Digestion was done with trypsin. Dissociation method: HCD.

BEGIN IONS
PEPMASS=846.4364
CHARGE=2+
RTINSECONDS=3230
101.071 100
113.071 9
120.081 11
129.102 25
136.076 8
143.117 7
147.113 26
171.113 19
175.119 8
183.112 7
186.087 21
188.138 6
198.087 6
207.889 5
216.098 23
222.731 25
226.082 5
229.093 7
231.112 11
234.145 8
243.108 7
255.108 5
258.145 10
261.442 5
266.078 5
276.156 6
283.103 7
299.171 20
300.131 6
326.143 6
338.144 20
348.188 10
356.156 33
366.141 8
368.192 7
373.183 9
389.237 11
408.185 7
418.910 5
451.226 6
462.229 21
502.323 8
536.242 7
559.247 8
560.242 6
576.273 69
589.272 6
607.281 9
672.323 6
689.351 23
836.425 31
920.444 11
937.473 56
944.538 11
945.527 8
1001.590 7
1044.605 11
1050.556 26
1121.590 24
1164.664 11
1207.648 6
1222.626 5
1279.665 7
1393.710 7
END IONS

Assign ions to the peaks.
147.113 (y1) | 234.145 (y2) | 348.188 (y3) | 462.229 (y4) | 576.273 (y5) | 689.351 (y6) | 836.425 (y7) | 937.473 (y8) | 1050.556 (y9) | 1121.590 (y10) | 1279.665 (y12) | 1393.710 (y13) | 171.113 (b2) | 299.171 (b3) | 129.102 (y1-H2O) | 559.247 (y5-NH3) | 672.323 (y6-NH3) | 920.444 (y8-NH3) | 143.117 (a2) | 186.087 (int(GQ)) | 229.093 (int(NN)) | 243.108 (int(QN)) | 300.131 (int(GQN)) | 101.071 (imm(Q)) | 120.081 (imm(F))

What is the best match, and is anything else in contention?
LGQNGTAITFINNNSK
Reliability: confident, 99%

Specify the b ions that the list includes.
b2 and b3.

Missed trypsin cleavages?
Count: 0.

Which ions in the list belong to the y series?
y1, y2, y3, y4, y5, y6, y7, y8, y9, y10, y12 and y13.